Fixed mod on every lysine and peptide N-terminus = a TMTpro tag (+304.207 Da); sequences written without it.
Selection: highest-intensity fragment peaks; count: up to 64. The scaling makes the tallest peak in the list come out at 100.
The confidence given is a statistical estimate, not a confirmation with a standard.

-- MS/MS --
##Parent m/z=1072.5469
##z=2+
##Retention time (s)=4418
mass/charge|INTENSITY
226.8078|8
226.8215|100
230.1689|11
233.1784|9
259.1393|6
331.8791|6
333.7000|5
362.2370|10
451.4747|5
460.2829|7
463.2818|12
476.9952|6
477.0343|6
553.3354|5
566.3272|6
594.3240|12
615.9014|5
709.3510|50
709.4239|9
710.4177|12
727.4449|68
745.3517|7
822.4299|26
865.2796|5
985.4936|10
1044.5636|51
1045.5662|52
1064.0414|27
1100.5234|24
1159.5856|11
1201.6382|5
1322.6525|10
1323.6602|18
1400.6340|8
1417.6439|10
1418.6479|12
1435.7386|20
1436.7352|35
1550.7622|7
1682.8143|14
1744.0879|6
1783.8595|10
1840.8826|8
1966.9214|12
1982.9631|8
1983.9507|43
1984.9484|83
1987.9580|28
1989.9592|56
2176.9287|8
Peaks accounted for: 460.2829 -> y4+, 727.4449 -> y7+, 1044.5636 -> y10+, 1159.5856 -> y11+, 1322.6525 -> y12+, 1435.7386 -> y13+, 1550.7622 -> y14+, 362.2370 -> b1+, 463.2818 -> b2+, 594.3240 -> b3+, 709.3510 -> b4+, 822.4299 -> b5+, 985.4936 -> b6+, 1100.5234 -> b7+, 1417.6439 -> b10+, 259.1393 -> y2-NH3+, 709.4239 -> y7-H2O+, 710.4177 -> y7-NH3+, 566.3272 -> a3+, 1064.0414 -> p-NH3++, 553.3354 -> internal PGLALT, 1045.5662 -> y10+ M+1, 1418.6479 -> b10+ M+1, 1436.7352 -> y13+ M+1
Best candidate: GTMDIYDSTEPGLALTR, 0.99
Chemical formula: C86[13C]7H151N21[15N]2O32S
Source protein: Cytochrome c domain-containing protein (Bd1159, Q6MNS8)
Protein positions: 118-134
Protein's organism: Bdellovibrio bacteriovorus
Measured neutral mass: 2143.079 Da
Residues whose order the peaks leave open: S8-E10, P11-L13, A14-R17

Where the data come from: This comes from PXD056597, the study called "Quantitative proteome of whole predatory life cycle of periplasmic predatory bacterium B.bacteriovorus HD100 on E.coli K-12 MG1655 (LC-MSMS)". The sample was taken from Bdellovibrio bacteriovorus HD100. Experimental condition: strain: HD100 and K-12 MG1655; material: cell pellet; genotype: wild type; medium: Ca/HEPES buffer. Digestion protease: trypsin. Instrument: Orbitrap Fusion Lumos.